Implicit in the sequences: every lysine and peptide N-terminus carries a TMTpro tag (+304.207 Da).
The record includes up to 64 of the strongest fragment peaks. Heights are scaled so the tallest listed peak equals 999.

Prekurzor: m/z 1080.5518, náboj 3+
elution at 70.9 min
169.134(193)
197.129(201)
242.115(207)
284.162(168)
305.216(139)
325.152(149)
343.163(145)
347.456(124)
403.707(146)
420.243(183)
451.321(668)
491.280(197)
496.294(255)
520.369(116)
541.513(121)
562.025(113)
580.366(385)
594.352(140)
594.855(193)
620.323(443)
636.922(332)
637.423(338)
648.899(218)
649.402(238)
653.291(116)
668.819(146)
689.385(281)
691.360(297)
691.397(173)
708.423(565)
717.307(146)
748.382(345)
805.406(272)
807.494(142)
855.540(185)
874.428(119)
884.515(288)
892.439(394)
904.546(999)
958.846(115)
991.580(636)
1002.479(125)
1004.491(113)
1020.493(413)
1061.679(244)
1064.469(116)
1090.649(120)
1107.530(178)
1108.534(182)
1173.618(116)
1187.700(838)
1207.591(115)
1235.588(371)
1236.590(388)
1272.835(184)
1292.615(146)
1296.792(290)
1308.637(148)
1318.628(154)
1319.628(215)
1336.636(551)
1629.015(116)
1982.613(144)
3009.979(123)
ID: DAEAGGSQSQTPGSTASSEPVSPVQEK, probability 99%
PTMs: only the fixed ones
Calculated mass: 3238.6087 Da
Precursor error: +7.7 ppm
Intensity explained: 70%
Bond coverage: 19 of 26
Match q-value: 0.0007
Source protein: Rho GTPase-activating protein 32 (Arhgap32, Q811P8)
Location: 835-861
Taxon: Mus musculus
Precursor neutral mass: 3238.634 Da
Residues the ladder does not order: P12-E19
Peak labels:
internal-PV-CO 169.13
internal-PV 197.13
internal-PGS 242.12
internal-PVS 284.16
intact tag 305.22
internal-TPGS 343.16
b1 420.24
y1 451.32
b2 491.28
y6^2+ 496.29
y2 580.37
y8^2+ 594.35
y8^2+ M+1 594.86
b3 620.32
b4 691.36
y3-NH3 691.40
y3 708.42
b5 748.38
b6 805.41
y4 807.49
b7-H2O 874.43
b7 892.44
y5 904.55
y6 991.58
b8-H2O 1002.48
b8 1020.49
y7 1090.65
b9 1107.53
b9 M+1 1108.53
y8 1187.70
a10 1207.59
b10 1235.59
b10 M+1 1236.59
a11 1308.64
b11-H2O 1318.63
b11-H2O M+1 1319.63
b11 1336.64

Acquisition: Derived from Mus musculus. Sample details: run type: fraction series; material: cerebellum; fraction: 30. Protease: trypsin. MS instrument: Orbitrap Exploris 480 | fragmentation: HCD.